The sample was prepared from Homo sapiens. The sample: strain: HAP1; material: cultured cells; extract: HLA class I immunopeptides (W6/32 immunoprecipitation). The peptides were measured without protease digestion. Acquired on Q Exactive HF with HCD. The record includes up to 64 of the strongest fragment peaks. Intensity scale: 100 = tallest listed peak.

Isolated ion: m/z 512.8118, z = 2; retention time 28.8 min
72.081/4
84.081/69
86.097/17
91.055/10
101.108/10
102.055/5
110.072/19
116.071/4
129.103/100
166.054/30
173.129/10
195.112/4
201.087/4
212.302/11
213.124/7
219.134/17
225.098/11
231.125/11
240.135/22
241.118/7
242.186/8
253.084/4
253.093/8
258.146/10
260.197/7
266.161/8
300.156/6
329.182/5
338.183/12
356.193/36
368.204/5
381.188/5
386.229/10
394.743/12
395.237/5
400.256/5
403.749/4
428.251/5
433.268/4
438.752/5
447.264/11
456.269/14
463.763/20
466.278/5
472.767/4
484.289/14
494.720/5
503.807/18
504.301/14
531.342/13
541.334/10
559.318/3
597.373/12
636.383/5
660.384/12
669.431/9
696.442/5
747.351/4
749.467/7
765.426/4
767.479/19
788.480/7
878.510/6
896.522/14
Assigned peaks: 72.081 is imm. V | 84.081 is imm. K-NH3 | 86.097 is imm. L/I | 101.108 is a1 | 102.055 is imm. E | 110.072 is imm. H | 201.087 is int EA | 219.134 is y2 | 225.098 is int HS | 240.135 is b2-H2O | 241.118 is b2-NH3 | 242.186 is int IK | 258.146 is b2 | 266.161 is int KH | 300.156 is int EAV | 329.182 is b3 | 338.183 is y3-H2O | 356.193 is y3 | 394.743 is b7-H2O^2 | 395.237 is b7-NH3^2 | 400.256 is a4 | 403.749 is b7^2 | 428.251 is b4 | 438.752 is b8-NH3^2 | 447.264 is b8^2 | 466.278 is y4-H2O | 484.289 is y4 | 503.807 is prec-H2O^2 | 504.301 is prec-NH3^2 | 541.334 is b5 | 597.373 is y5 | 669.431 is b6 | 696.442 is y6 | 749.467 is y7-H2O | 767.479 is y7 | 788.480 is b7-H2O | 878.510 is y8-H2O | 896.522 is y8
Candidate: KEAVIKHSL (99%)
Chemical formula: C46H81N13O13; Calculated monoisotopic mass: 1023.6077 Da; Mass error: +1.3 ppm; Intensity explained: 59%; Protein: Pumilio homolog 3 (PUM3, Q15397); Residues: 319-327; Protein's organism: Homo sapiens; Measured neutral mass: 1023.609 Da; Order not shown by the fragments: none